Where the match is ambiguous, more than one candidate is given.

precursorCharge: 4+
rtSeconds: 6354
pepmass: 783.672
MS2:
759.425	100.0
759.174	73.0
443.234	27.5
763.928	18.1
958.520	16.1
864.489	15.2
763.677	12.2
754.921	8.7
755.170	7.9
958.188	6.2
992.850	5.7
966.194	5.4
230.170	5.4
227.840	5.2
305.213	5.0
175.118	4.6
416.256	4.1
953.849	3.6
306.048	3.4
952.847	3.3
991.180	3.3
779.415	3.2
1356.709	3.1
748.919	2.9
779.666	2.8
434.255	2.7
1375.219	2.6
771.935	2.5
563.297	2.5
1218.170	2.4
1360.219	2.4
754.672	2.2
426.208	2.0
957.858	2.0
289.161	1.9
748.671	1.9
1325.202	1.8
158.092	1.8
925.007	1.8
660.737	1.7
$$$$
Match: [TMTpro]-EEVANK[TMTpro]PDRAEIEK[TMTpro]S[Phospho]PGGGR - probable, 90%
Formula: C112[13C]21H223N32[15N]6O45P
Monoisotopic mass: 3130.6594 Da
Cleavages seen: 5 of 19
Species: Homo sapiens
Measured neutral mass: 3130.659 Da
Order not fixed by the main ion series: V3-S15, P16-G17
Peaks accounted for:
| m/z | ion |
|---|---|
| 175.12 | y(1) |
| 289.16 | y(3) |
| 443.23 | y(5) |
| 434.26 | b(1) |
| 563.30 | b(2) |
| 158.09 | y(1)-NH3 |
| 426.21 | y(5)-NH3 |
| 771.94 | y(12)-H3PO4(2+) |
| 759.17 | p-H3PO4(4+) |
| 779.42 | p-NH3(4+) |
| 759.43 | internal NK[TMTpro]PD |
| 305.21 | tag ion |
| 779.67 | p-NH3(4+)+i |

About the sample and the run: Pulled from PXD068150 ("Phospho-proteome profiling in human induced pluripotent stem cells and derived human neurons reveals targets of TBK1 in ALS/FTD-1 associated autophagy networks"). The biological material was derived from Homo sapiens. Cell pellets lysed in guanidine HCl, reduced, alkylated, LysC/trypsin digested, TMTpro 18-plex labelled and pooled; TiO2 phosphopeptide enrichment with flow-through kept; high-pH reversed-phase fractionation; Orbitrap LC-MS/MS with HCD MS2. The sample: method: TMTpro 18-plex, Orbitrap HCD MS2. Cleaved with trypsin. Fragmentation method: HCD.